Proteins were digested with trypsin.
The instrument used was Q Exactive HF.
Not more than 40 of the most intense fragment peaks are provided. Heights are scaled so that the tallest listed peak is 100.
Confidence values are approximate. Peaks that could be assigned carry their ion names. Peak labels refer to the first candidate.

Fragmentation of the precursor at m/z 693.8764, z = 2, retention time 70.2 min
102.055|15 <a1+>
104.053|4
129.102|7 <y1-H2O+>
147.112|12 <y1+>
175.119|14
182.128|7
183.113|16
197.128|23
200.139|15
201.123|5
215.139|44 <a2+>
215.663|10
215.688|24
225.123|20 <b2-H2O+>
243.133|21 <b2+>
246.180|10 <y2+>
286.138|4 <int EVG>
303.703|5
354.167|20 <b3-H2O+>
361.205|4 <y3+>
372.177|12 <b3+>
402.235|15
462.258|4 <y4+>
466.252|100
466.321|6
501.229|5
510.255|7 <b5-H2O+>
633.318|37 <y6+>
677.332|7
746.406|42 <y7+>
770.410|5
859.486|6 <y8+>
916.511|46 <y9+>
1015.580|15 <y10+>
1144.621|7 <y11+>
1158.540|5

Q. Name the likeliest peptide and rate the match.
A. EIEVGILGNTDVK
How sure: high, 99%
Lower-ranked matches: -

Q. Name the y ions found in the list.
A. y1, y2, y3, y4, y6, y7, y8, y9, y10 and y11.

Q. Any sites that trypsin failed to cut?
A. None were missed.